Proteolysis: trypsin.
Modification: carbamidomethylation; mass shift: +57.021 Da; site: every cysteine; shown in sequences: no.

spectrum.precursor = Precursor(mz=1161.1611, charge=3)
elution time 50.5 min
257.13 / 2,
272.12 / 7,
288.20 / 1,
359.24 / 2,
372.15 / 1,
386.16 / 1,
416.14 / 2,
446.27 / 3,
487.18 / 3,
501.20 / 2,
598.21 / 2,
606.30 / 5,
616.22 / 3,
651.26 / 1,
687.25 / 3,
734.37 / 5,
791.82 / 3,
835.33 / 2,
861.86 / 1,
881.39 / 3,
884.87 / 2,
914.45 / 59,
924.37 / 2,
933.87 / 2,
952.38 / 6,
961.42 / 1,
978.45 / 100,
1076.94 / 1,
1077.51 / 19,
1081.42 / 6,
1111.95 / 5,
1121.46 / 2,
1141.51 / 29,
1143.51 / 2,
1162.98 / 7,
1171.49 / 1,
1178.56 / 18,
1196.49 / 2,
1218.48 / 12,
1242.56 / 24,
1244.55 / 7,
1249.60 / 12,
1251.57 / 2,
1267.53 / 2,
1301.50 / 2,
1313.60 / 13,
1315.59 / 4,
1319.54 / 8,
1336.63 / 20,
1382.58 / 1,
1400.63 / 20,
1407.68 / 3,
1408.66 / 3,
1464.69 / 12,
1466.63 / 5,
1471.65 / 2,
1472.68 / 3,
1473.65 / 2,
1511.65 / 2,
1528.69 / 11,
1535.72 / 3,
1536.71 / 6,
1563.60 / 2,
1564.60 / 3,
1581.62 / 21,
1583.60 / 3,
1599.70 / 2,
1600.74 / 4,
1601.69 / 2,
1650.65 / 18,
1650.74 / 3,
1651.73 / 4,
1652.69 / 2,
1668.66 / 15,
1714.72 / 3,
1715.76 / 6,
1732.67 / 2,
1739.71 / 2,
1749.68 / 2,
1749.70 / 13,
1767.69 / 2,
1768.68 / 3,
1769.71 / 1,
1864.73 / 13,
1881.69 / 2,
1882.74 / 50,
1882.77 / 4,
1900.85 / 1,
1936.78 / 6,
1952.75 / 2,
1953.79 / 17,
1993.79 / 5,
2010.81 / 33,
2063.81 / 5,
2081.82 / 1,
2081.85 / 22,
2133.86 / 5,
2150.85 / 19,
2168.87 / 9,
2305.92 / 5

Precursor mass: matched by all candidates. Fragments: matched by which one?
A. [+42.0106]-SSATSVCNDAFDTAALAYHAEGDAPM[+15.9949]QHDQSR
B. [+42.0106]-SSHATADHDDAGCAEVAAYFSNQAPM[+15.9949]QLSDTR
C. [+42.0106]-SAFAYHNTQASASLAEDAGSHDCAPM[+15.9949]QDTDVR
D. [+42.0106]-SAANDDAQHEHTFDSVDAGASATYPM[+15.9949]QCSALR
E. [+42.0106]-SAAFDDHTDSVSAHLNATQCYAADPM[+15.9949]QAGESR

The answer is D. Matched b and y fragment ions: 1 for A, 0 for B, 0 for C, 32 for D and 1 for E.

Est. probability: 99%
Identified fragments: 257.13 = int(AAN) | 272.12 = b3 | 288.20 = y2 | 359.24 = y3 | 372.15 = int(AAND) | 386.16 = b4 | 416.14 = int(ANDD) | 446.27 = y4 | 501.20 = b5 | 598.21 = b6-H2O | 606.30 = y5 | 616.22 = b6 | 651.26 = b12-H2O(2+) | 687.25 = b7 | 734.37 = y6 | 881.39 = y7 | 914.45 = y8-CH4SO | 952.38 = b9 | 961.42 = y8-NH3 | 978.45 = y8 | 1077.51 = y9-CH4SO | 1081.42 = b10 | 1111.95 = b22-NH3(2+) | 1141.51 = y9 | 1178.56 = y10-CH4SO | 1218.48 = b11 | 1242.56 = y10 | 1249.60 = y11-CH4SO | 1301.50 = b12-H2O | 1313.60 = y11 | 1319.54 = b12 | 1336.63 = y12-CH4SO | 1400.63 = y12 | 1464.69 = y14-CH4SO | 1471.65 = y13 | 1511.65 = y14-NH3 | 1528.69 = y14 | 1535.72 = y15-CH4SO | 1563.60 = b14-H2O | 1564.60 = b14-NH3 | 1581.62 = b14 | 1599.70 = y15 | 1650.65 = b15-H2O | 1668.66 = b15 | 1749.70 = b16-H2O | 1767.69 = b16 | 1864.73 = b17-H2O | 1882.74 = b17 | 1900.85 = y18 | 1936.78 = b18-NH3 | 1953.79 = b18 | 1993.79 = b19-NH3 | 2010.81 = b19 | 2063.81 = b20-H2O | 2081.85 = b20 | 2150.85 = b21-H2O | 2168.87 = b21